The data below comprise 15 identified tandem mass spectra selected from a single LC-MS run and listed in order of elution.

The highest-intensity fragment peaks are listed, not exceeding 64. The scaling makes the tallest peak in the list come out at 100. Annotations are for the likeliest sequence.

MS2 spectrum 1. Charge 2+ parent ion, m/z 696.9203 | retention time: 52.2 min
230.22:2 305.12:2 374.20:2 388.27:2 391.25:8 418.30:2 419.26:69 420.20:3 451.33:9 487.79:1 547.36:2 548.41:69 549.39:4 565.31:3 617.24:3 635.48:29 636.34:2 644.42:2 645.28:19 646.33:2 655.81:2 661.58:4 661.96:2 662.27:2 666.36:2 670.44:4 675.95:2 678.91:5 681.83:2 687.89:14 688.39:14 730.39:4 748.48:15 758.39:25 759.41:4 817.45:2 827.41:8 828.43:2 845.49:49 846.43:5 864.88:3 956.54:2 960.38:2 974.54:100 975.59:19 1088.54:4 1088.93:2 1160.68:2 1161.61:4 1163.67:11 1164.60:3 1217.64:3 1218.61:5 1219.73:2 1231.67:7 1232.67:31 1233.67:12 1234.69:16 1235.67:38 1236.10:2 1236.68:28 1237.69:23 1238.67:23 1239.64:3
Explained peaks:
451.33  y1
548.41  y2
635.48  y3
748.48  y4
974.54  y6
419.26  b1
645.28  b3
758.39  b4
845.49  b5
956.54  y6-H2O
827.41  b5-H2O
391.25  a1
817.45  a5
687.89  precursor-H2O++
420.20  b1 isotope
549.39  y2 isotope
636.34  y3 isotope
646.33  b3 isotope
759.41  b4 isotope
846.43  b5 isotope
975.59  y6 isotope
Candidate: (+304.21)-NPELSPK(+304.21), probability 0.99

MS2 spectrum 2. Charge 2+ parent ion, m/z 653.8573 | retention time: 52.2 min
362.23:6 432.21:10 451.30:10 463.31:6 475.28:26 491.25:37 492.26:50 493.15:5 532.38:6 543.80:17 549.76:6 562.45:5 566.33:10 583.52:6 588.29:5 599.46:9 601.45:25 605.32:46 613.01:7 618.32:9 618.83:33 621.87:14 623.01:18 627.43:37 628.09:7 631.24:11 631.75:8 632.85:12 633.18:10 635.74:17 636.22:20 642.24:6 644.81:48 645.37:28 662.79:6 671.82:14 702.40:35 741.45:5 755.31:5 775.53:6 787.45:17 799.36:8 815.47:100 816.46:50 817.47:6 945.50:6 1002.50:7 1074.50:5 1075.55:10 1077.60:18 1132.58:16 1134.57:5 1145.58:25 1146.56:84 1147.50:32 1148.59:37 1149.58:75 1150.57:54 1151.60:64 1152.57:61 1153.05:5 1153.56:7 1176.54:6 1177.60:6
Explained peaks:
492.26  y4
702.40  y6
816.46  y7
945.50  y8
362.23  b1
491.25  b2
815.47  b5
1075.55  b7
1132.58  b8
475.28  y4-NH3
799.36  y7-NH3
463.31  a2
787.45  a5
605.32  y5 or b3
644.81  precursor-H2O++
493.15  y4 isotope
817.47  y7 isotope
Candidate: (+304.21)-GENPIPYGR, probability 0.99

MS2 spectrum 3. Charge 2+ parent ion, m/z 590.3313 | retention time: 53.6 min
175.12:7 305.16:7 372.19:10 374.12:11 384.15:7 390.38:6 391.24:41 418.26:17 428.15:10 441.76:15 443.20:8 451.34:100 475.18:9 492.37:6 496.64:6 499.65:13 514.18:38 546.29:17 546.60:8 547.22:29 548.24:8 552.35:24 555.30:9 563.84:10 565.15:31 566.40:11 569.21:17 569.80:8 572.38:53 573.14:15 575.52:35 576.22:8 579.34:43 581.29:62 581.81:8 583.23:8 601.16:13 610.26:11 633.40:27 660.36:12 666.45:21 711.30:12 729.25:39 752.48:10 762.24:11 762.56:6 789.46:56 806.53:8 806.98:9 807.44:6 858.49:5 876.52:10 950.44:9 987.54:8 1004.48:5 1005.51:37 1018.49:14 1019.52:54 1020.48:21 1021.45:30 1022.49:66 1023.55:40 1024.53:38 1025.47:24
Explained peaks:
175.12  y1
391.24  y3
633.40  y5
762.24  y6
418.26  b1
547.22  b2
660.36  b3
789.46  b4
876.52  b5
1005.51  b6
374.12  y3-NH3
858.49  b5-H2O
987.54  b6-H2O
390.38  a1
581.29  precursor-H2O++
548.24  b2 isotope
Candidate: (+304.21)-IELESER, probability 0.99

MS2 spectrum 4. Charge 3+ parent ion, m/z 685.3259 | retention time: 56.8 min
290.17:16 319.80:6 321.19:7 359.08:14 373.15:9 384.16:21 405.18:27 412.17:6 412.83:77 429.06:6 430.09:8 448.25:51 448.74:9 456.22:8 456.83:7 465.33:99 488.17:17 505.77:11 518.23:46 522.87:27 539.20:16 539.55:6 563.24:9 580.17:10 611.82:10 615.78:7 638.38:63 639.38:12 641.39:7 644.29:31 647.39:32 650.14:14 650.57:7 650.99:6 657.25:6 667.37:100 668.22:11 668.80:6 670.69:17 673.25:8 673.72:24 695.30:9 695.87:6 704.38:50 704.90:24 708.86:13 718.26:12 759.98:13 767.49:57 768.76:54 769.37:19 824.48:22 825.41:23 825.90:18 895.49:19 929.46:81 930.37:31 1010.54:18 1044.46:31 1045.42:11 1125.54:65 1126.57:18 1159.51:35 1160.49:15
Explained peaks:
290.17  y2
405.18  y3
518.23  y4
647.39  y5
718.26  y6
929.46  y8
465.33  y8++
1044.46  y9
522.87  y9++
1159.51  y10
580.17  y10++
615.78  y11++
644.29  y12++
708.86  y13++
539.20  b2
638.38  b3
319.80  b3++
767.49  b4
824.48  b5
895.49  b6
1010.54  b7
505.77  b7++
1125.54  b8
563.24  b8++
611.82  b9++
668.80  b10++
704.38  b11++
768.76  b12++
825.41  b13++
456.22  y8-H2O++
695.30  b11-H2O++
759.98  b12-H2O++
639.38  b3 isotope
930.37  y8 isotope
1045.42  y9 isotope
1126.57  b8 isotope
1160.49  y10 isotope
Candidate: (+304.21)-AYVEGADDPNAELDDR, probability 0.99

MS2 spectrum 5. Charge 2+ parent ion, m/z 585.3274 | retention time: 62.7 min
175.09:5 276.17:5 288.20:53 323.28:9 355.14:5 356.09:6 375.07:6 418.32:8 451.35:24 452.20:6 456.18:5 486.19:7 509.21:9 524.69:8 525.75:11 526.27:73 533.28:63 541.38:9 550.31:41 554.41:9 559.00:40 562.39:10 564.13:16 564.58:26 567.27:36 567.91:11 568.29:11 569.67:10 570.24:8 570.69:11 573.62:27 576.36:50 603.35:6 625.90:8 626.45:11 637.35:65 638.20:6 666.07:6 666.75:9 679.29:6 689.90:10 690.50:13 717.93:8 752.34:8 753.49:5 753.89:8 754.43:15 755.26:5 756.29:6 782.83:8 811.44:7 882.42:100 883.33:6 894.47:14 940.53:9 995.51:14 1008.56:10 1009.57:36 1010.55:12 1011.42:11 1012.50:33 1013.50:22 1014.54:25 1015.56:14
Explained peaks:
175.09  y1
288.20  y2
637.35  y5
752.34  y6
418.32  b1
533.28  b2
882.42  b5
995.51  b6
562.39  a3
576.36  precursor-H2O++
638.20  y5 isotope
883.33  b5 isotope
Candidate: (+304.21)-LDGYEIR, probability 0.90

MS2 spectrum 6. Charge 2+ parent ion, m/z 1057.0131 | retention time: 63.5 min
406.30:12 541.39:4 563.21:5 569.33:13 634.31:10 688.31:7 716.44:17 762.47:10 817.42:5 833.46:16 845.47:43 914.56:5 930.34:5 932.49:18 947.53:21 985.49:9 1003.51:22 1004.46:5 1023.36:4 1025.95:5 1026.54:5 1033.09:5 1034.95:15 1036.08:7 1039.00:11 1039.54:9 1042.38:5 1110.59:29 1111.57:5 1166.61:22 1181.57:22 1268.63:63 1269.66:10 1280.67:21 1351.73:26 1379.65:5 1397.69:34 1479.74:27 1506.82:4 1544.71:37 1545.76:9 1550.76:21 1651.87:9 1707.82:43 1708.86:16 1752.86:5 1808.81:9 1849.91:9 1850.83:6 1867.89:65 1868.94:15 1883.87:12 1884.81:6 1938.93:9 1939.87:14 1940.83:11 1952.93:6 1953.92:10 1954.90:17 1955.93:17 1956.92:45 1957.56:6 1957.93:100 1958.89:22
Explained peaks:
563.21  y5
634.31  y6
762.47  y7
833.46  y8
947.53  y9
1110.59  y10
1181.57  y11
1268.63  y12
1397.69  y13
1544.71  y14
1707.82  y15
406.30  b1
569.33  b2
716.44  b3
845.47  b4
932.49  b5
1003.51  b6
1166.61  b7
1280.67  b8
1351.73  b9
1479.74  b10
1550.76  b11
1651.87  b12
1752.86  b13
1867.89  b14
1938.93  b15
930.34  y9-NH3
1379.65  y13-H2O
914.56  b5-H2O
985.49  b6-H2O
1849.91  b14-H2O
541.39  a2
688.31  a3
817.42  a4
1004.46  b6 isotope
1111.57  y10 isotope
1269.66  y12 isotope
1545.76  y14 isotope
1708.86  y15 isotope
1868.94  b14 isotope
Candidate: (+304.21)-TYFESAYNAQATTDAR, probability 0.99

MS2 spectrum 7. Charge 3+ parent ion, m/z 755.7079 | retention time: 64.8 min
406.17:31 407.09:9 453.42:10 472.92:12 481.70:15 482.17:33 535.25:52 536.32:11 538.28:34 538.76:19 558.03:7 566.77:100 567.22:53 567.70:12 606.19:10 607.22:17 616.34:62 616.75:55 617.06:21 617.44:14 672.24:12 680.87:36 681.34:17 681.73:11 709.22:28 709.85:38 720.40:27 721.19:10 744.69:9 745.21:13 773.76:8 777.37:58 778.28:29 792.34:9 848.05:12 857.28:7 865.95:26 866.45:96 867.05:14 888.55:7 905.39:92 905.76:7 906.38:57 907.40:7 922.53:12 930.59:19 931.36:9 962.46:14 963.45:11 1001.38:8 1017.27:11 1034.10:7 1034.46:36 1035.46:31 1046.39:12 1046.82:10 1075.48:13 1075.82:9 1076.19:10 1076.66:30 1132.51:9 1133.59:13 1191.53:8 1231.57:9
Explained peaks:
406.17  y3
535.25  y4
606.19  y5
720.40  y6
777.37  y7
905.39  y9
1034.46  y10
1133.59  y11
567.22  y11++
792.34  b5
962.46  b7
1075.48  b8
1132.51  b9
616.34  b10++
709.85  b12++
745.21  b13++
773.76  b14++
865.95  b16++
453.42  y9++ or b6++
680.87  y14++ or b11++
930.59  y19++ or b17++
407.09  y3 isotope
536.32  y4 isotope
778.28  y7 isotope
Candidate: (+304.21)-TAADELGLGVEGAGNAEC(+57.02)AR, probability 0.99

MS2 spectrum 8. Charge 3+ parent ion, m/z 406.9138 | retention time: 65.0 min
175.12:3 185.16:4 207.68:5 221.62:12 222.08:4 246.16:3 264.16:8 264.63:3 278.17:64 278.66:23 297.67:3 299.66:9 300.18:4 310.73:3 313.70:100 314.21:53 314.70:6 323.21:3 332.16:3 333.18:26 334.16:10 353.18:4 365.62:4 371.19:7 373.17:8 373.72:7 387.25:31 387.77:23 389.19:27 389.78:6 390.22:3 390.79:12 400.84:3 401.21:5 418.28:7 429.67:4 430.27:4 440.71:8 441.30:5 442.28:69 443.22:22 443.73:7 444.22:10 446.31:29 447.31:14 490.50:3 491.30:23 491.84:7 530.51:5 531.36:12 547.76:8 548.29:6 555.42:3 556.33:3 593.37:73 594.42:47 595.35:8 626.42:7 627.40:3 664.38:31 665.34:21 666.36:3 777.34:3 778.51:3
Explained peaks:
175.12  y1
246.16  y2
333.18  y3
446.31  y4
593.37  y5
664.38  y6
389.19  y7++
442.28  b1
221.62  b1++
555.42  b2
278.17  b2++
626.42  b3
313.70  b3++
387.25  b4++
443.73  b5++
443.22  b1 isotope
627.40  b3 isotope
Candidate: (+304.21)-HLAFLSAR, probability 0.99

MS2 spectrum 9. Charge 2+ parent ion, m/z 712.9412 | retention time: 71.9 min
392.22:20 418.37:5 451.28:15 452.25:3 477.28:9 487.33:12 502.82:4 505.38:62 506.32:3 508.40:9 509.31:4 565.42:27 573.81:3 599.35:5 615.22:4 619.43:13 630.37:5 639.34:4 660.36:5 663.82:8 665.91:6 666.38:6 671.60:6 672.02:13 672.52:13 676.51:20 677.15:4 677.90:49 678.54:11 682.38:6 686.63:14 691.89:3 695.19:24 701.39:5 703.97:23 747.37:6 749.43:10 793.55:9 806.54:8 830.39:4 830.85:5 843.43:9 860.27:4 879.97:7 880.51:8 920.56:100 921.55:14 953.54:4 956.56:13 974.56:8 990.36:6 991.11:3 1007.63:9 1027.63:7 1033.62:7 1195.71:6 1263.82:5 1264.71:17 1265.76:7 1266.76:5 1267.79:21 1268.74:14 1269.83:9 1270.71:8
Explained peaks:
451.28  y1
619.43  y3
676.51  y4
920.56  y6
1033.62  y7
392.22  b1
505.38  b2
749.43  b4
974.56  b7
487.33  b2-H2O
956.56  b7-H2O
477.28  a2
703.97  precursor-H2O++
452.25  y1 isotope
506.32  b2 isotope
921.55  y6 isotope
Candidate: (+304.21)-SIPFGPAK(+304.21), probability 0.99

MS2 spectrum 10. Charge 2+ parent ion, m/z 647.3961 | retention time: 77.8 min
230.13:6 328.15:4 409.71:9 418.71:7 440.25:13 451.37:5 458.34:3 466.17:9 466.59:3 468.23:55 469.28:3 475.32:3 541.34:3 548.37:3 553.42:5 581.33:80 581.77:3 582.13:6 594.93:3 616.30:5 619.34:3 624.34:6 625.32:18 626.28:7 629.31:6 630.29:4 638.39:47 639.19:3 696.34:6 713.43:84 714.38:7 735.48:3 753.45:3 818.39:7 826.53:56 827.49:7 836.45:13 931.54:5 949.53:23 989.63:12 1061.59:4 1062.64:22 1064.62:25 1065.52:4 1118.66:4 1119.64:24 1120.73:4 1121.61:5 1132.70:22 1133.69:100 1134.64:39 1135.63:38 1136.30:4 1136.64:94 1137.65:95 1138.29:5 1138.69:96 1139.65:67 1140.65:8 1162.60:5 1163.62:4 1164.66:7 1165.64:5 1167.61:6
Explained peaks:
458.34  y4
616.30  y6
713.43  y7
826.53  y8
468.23  b1
581.33  b2
735.48  b4
836.45  b5
949.53  b6
1062.64  b7
1119.64  b8
328.15  y3-NH3
541.34  y5-H2O
696.34  y7-NH3
818.39  b5-H2O
931.54  b6-H2O
440.25  a1
553.42  a2
638.39  precursor-H2O++
469.28  b1 isotope
714.38  y7 isotope
827.49  y8 isotope
1120.73  b8 isotope
Candidate: (+304.21)-YLPGTLLGR, probability 0.99

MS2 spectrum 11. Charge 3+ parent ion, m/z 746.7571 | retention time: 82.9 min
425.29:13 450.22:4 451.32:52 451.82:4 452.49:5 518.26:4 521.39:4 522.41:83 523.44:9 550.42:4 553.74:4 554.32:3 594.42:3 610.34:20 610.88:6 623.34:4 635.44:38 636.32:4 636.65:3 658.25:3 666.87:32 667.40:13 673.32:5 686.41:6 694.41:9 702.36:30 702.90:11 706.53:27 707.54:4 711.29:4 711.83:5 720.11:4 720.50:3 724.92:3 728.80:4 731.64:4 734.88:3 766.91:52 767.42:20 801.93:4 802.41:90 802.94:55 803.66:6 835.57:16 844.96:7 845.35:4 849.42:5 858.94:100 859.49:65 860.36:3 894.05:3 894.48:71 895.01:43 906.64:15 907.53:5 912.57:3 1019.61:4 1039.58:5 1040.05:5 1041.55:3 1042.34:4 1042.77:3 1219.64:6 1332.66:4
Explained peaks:
451.32  y1
522.41  y2
635.44  y3
706.53  y4
835.57  y5
906.64  y6
1019.61  y7
849.42  b5
425.29  b5++
518.26  b7++
553.74  b8++
1219.64  b9
610.34  b9++
1332.66  b10
702.36  b11++
766.91  b12++
802.41  b13++
858.94  b14++
894.48  b15++
666.87  b10++ or y10++
523.44  y2 isotope
636.32  y3 isotope
707.54  y4 isotope
907.53  y6 isotope
Candidate: (+304.21)-RSDADGEAILAEALAK(+304.21), probability 0.99

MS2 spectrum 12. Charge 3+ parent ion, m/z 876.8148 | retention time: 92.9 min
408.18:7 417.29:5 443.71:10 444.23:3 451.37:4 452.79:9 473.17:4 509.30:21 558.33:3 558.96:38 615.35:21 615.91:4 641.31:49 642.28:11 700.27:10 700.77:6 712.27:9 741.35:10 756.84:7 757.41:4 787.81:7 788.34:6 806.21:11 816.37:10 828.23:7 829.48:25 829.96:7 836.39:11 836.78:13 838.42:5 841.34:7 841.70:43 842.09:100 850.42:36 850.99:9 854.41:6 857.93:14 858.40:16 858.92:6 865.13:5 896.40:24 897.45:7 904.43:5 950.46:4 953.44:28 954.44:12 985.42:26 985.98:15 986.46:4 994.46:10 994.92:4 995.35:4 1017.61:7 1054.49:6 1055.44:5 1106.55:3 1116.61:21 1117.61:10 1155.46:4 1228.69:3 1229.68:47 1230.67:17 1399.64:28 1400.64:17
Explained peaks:
473.17  y5
641.31  y7
712.27  y8
896.40  y10
953.44  y11
1054.49  y12
1155.46  y13
1399.64  y15
700.27  y15++
756.84  y16++
806.21  y17++
904.43  b7
452.79  b7++
1017.61  b8
509.30  b8++
1116.61  b9
558.96  b9++
1229.68  b10
615.35  b10++
838.42  b14++
994.46  b18++
829.48  b14-H2O++
857.93  b15-H2O++
985.42  b18-H2O++
642.28  y7 isotope
897.45  y10 isotope
954.44  y11 isotope
1055.44  y12 isotope
1117.61  b9 isotope
1230.67  b10 isotope
1400.64  y15 isotope
Candidate: (+304.21)-DGIAATAIVLPFTTGPSAPAGPSGR, probability 0.90

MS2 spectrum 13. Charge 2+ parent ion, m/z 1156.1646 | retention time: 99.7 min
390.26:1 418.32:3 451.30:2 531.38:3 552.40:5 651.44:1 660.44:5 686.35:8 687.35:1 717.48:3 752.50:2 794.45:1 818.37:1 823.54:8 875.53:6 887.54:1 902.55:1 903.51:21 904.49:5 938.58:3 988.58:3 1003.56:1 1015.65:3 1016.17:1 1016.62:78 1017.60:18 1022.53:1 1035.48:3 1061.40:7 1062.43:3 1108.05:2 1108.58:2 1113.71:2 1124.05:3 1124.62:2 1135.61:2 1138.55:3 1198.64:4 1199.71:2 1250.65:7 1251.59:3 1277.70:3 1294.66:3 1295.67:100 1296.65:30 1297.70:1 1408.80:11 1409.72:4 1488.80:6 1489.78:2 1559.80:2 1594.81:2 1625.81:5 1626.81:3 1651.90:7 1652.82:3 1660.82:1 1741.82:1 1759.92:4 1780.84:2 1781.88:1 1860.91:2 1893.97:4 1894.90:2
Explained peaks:
451.30  y1
552.40  y2
651.44  y3
752.50  y4
823.54  y5
938.58  y6
1198.64  y8
1295.67  y9
1408.80  y10
1594.81  y11
1651.90  y12
1780.84  y13
1893.97  y14
418.32  b1
531.38  b2
660.44  b3
717.48  b4
903.51  b5
1016.62  b6
1113.71  b7
1488.80  b10
1559.80  b11
1759.92  b13
1860.91  b14
1277.70  y9-H2O
390.26  a1
875.53  a5
988.58  a6
904.49  b5 isotope
1017.60  b6 isotope
1199.71  y8 isotope
1296.65  y9 isotope
1409.72  y10 isotope
1489.78  b10 isotope
1652.82  y12 isotope
1781.88  y13 isotope
1894.90  y14 isotope
Candidate: (+304.21)-ILEGWLPPYDATVTK(+304.21), probability 0.99

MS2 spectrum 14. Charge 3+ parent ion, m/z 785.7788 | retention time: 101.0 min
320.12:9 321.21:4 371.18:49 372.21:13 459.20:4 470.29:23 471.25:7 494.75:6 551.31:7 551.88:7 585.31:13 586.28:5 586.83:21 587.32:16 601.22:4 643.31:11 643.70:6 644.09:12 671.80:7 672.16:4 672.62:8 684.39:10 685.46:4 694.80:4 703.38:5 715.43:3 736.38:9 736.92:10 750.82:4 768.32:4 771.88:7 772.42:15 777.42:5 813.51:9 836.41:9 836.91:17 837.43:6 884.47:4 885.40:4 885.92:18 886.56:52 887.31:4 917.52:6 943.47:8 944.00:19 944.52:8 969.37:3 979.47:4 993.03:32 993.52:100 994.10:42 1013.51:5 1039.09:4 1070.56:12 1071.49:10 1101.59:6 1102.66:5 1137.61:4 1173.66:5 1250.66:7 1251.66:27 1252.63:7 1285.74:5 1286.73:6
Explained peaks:
371.18  y3
470.29  y4
585.31  y5
684.39  y6
813.51  y7
884.47  y8
1013.51  y9
1070.56  y10
917.52  b8
1101.59  b10
586.83  b11++
1285.74  b12
643.31  b12++
736.92  b14++
772.42  b15++
836.91  b16++
885.92  b17++
944.00  b18++
993.52  b19++
372.21  y3 isotope
471.25  y4 isotope
586.28  y5 isotope
685.46  y6 isotope
1071.49  y10 isotope
1102.66  b10 isotope
Candidate: (+304.21)-SAGVGAAVALALGEAEVDVPVR, probability 0.90

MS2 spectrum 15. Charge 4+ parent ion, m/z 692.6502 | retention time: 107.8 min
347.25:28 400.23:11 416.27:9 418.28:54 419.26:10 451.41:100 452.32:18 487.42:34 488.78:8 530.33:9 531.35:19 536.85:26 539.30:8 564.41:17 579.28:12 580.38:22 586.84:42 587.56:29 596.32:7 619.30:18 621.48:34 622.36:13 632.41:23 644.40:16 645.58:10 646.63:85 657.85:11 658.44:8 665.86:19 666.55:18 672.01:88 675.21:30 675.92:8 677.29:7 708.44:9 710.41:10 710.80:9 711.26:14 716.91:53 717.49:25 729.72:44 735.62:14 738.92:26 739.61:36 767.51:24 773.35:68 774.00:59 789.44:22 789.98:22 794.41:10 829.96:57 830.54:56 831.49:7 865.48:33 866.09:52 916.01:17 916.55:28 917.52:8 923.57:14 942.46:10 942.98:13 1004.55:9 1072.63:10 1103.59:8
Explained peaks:
451.41  y1
564.41  y2
621.48  y3
710.41  y11++
738.92  y12++
789.44  y13++
677.29  b4
488.78  b7++
675.21  b11++
452.32  y1 isotope
622.36  y3 isotope
Candidate: (+304.21)-AMLGDIATLTGGTVIAEEVGLK(+304.21), probability 0.90

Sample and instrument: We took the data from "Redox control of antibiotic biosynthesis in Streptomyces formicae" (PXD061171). Source species: Streptomyces formicae. Sample details: material: whole-cell biomass; medium: SFM agar; time: 5 days growth. Proteolytic enzyme: trypsin. Fragmentation: CID; instrument: Orbitrap Eclipse. MS2 resolution: low (0.5 m/z tolerance).